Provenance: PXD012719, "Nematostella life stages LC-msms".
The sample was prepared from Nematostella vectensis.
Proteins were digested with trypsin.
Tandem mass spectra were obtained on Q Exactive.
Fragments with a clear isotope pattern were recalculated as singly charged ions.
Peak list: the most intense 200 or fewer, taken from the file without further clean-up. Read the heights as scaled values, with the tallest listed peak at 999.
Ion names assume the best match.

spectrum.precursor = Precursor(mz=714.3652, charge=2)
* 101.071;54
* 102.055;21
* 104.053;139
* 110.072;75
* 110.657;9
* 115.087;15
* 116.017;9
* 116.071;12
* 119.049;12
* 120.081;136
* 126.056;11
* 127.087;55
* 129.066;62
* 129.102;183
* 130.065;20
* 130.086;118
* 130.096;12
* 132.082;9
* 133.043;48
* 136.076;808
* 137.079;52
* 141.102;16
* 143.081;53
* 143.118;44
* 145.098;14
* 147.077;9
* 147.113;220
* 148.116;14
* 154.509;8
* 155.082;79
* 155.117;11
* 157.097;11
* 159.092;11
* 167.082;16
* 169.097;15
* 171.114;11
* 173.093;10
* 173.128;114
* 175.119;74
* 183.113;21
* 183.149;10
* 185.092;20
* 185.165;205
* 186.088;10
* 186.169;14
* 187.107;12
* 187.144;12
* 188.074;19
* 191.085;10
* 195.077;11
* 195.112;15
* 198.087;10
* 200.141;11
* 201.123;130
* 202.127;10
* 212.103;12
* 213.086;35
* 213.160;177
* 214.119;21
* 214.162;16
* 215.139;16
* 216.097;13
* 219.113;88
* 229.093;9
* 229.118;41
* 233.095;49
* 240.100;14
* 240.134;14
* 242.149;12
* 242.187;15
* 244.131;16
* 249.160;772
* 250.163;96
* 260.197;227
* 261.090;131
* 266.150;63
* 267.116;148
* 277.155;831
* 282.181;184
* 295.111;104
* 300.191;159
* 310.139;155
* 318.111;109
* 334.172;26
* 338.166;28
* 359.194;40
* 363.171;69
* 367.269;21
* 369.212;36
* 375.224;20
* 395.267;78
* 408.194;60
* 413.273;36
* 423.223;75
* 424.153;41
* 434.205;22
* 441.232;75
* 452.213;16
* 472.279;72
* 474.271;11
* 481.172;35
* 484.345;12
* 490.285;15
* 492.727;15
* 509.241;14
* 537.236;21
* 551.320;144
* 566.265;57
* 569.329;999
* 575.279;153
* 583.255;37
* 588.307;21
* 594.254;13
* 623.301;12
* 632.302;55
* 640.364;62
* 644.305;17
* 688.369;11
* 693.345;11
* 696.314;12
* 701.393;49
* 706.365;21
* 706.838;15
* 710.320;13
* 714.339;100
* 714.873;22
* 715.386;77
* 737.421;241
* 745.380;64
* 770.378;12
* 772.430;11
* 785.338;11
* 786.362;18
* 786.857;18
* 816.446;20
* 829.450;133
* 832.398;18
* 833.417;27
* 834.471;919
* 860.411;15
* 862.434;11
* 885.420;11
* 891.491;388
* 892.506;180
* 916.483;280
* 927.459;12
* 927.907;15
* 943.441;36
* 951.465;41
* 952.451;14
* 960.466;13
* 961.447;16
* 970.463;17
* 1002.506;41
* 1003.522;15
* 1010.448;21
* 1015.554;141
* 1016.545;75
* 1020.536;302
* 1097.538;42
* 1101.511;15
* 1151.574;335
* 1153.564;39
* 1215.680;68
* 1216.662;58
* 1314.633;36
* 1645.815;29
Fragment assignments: y1 +K (147.113); y2 +I (260.197); y3 +D (375.224); y4 +P (472.279); y5 +P (569.329); y6 +A (640.364); y7 +P (737.421); y7^2 (369.212); y8 +P (834.471); y9 +G (891.491); y10 +E (1020.536); y11 +M (1151.574); y12 +Y (1314.633); b2 +IY (277.155); b3 +M (408.194); b4 +E (537.236); b5 +G (594.254); y1-18 (129.102); y1-17 (130.086); y2-18 (242.187); y5-18 (551.320); a2 (249.160); a4 (509.241); a5 (566.265); internal GP-28 (127.087); internal PA-28 (141.102); internal GP (155.082); internal PA (169.097); internal PD-28 (185.092); internal PP (195.112); internal DI-28 (201.123); internal PD (213.086); internal DI (229.118); internal ME-28 (233.095); internal ME (261.090); internal PPA (266.150); internal YM-28 (267.116); internal YM (295.111); internal PPD (310.139); internal MEG (318.111); internal PPDI (423.223); internal YME (424.153); internal YMEG (481.172); internal PPAPPD (575.279); Imm-E (102.055); Imm-M (104.053); Imm-Y (136.076); Imm-Y 13C (137.079); y1 13C (148.116); internal DI-28 13C (202.127); a2 13C (250.163)
ID: IYMEGPPAPPDIK [0.99]
Molecular formula: C66H102N14O19S
Precursor mass error: -0.6 ppm
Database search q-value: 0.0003
Stretches of unproven order: none